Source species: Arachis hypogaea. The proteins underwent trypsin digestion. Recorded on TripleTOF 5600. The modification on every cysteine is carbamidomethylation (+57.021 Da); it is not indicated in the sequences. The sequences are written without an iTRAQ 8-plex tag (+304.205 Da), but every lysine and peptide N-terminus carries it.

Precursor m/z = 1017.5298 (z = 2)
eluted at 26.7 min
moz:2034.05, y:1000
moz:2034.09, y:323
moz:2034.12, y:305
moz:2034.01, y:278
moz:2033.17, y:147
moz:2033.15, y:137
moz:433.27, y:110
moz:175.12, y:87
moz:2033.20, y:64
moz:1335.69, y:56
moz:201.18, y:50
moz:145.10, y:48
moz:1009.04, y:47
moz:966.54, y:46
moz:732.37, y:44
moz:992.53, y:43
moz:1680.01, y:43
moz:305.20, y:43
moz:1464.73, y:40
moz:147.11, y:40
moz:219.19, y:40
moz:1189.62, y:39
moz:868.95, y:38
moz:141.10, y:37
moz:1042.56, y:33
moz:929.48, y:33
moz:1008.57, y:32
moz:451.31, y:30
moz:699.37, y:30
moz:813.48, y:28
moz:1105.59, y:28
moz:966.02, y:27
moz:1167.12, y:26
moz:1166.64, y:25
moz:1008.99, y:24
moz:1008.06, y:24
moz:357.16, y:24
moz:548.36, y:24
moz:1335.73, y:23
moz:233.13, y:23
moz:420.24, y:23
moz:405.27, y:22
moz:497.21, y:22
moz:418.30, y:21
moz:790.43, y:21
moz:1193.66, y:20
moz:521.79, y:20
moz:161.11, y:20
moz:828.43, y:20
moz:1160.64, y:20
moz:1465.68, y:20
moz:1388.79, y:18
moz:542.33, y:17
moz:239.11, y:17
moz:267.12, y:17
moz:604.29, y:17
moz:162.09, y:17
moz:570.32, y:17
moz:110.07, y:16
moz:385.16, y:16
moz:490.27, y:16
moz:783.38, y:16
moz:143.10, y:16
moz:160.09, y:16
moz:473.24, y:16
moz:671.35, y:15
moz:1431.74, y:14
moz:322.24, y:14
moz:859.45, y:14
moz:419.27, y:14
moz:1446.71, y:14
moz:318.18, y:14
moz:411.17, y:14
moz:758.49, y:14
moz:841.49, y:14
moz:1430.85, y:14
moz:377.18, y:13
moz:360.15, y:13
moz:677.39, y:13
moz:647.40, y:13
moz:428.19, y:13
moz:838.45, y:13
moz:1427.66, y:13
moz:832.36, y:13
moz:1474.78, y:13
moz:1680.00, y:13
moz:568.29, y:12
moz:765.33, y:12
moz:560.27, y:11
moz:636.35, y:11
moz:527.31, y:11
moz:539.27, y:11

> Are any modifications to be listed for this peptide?
No, none.

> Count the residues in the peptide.
The peptide has 14 residues.

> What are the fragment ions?
b_1 433.27 | y_1 175.12 | y_11 1335.69 | p-NH3^2+ 1009.04 | y_6 732.37 | y_8 992.53 | y_12 1464.73 | b_7 1189.62 | b_6 1042.56 | b_5 929.48 | b_3 699.37 | y_9 1105.59 | a_1 405.27 | y_7-NH3 828.43 | a_2 542.33 | b_2 570.32 | y_4 490.27 | b_4-NH3 783.38 | y_4-NH3 473.24 | y_12-H2O 1446.71 | y_3 377.18 | y_3-NH3 360.15

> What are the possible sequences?
  QHETELFLQNLSDR (near certain, 99%)

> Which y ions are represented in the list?
y1, y3, y4, y6, y8, y9, y11 and y12.

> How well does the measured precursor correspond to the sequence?
Theoretical m/z = 1017.5315, thus error = -1.7 ppm.

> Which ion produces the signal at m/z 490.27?
At m/z 490.27 the ion is y_4, which denotes the last 4 residues (LSDR), charge 1+.